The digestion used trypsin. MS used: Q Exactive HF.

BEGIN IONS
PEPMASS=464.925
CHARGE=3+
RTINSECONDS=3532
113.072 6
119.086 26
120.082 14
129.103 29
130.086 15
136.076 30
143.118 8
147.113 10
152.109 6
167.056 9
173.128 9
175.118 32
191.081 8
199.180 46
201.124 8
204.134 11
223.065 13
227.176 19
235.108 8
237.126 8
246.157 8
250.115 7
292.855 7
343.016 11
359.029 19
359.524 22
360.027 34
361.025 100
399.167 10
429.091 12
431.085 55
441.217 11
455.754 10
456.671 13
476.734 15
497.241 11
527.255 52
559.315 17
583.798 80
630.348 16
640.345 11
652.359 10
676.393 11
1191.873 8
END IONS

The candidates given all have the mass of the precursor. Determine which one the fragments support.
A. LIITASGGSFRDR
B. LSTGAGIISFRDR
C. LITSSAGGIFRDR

A, peptide LIITASGGSFRDR. Counting the matched b and y ions gives 7 for A, 3 for B and 5 for C.

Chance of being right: 0.99
Fragment ions:
  175.118 y1
  441.217 y8^2
  476.734 y9^2
  527.255 y10^2
  583.798 y11^2
  640.345 y12^2
  227.176 b2
  199.180 a2
  120.082 imm. F